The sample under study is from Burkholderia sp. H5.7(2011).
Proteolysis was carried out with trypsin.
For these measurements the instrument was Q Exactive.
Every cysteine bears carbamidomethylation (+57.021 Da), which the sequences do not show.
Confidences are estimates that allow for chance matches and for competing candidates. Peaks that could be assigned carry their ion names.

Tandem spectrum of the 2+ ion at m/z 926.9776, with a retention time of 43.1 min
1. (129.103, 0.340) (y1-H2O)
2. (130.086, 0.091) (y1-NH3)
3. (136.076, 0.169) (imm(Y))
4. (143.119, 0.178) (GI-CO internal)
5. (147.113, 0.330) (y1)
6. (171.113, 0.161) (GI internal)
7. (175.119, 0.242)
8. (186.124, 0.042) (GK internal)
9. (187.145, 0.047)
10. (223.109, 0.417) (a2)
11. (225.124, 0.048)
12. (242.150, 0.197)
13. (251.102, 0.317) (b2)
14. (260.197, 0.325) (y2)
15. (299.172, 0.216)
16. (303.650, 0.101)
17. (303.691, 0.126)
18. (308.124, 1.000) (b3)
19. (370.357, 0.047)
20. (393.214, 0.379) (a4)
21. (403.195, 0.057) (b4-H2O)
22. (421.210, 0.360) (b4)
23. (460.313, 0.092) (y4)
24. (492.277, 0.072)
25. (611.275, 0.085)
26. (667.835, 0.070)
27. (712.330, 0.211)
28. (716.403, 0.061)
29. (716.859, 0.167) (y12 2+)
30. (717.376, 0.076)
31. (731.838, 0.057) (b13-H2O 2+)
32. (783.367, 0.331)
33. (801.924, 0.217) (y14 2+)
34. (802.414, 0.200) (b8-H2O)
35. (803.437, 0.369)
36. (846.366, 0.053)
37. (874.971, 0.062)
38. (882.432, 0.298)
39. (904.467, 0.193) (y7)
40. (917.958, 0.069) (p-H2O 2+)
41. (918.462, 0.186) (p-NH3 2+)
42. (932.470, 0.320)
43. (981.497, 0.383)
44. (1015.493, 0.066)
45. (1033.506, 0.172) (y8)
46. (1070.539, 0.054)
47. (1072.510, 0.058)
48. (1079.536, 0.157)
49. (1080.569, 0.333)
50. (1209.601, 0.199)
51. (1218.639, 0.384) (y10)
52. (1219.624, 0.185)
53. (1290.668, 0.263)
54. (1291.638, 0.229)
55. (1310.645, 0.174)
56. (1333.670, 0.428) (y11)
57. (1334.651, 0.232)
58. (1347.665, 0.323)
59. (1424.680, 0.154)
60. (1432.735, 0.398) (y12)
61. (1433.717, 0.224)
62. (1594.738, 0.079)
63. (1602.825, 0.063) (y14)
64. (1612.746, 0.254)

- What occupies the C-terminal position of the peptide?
  K, lysine.

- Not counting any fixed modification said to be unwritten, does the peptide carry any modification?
  Modifications to report: none.

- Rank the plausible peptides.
  SYGIVDGKEWEESIIK
Probability correct: 0.99
Runners-up: none
Looks chimeric with: IQGMNTEVVVATGYTDR/2 at m/z 927.46, with y1 175.119, b2 242.150, b3 299.172, y5 611.275, y6 712.330, y7 783.367, y8 882.432, y9 981.497, y10 1080.569